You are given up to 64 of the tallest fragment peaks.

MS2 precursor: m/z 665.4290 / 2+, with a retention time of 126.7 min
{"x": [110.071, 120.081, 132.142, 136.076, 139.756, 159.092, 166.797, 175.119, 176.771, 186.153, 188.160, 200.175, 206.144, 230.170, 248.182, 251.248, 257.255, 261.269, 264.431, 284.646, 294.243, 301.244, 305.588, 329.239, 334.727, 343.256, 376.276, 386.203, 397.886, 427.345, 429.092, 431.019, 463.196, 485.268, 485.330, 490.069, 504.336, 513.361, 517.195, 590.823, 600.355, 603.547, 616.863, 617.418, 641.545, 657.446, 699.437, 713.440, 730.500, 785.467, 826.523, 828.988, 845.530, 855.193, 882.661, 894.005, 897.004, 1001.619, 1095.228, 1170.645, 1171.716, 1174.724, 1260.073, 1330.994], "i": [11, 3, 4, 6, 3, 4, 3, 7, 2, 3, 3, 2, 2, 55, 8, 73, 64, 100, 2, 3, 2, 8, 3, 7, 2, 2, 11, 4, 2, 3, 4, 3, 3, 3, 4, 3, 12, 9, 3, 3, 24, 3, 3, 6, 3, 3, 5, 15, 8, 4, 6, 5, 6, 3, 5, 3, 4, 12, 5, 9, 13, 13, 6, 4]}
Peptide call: [TMT6plex]-VGVDLIQK[TMT6plex]
Confidence: 0.99
Monoisotopic mass: 1328.8433 Da; Mass error: +0.1 ppm; Share of listed intensity explained: 28%; From protein: Deubiquitinating enzyme eIF3f (MGAL_10B045916, A0A8B6BFM6); Residues: 162-169; Organism: Mytilus galloprovincialis; Stretches of unproven order: G2-V3
Ion assignments: whole tag (230.170), a(1)+ (301.244), b(1)+ (329.239), y(1)+ (376.276), b(3)+ (485.330), y(2)+ (504.336), b(4)+ (600.355), y(3)+ (617.418), b(5)+ (713.440), y(4)+ (730.500), b(6)+ (826.523), y(5)+ (845.530), y(7)+ (1001.619)

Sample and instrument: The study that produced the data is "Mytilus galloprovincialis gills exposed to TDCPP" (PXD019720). The sample derives from Mytilus galloprovincialis. Experimental condition: run type: fraction series; material: gills; mixed conditions: control, solvent control (acetone) and TDCPP 10 µg/L at 7 and 28 days; extract: high pH reversed-phase peptide fraction; fraction: fraction 6. Proteins were proteolysed with trypsin. The mass spectrometer used for acquisition was LTQ Orbitrap Elite.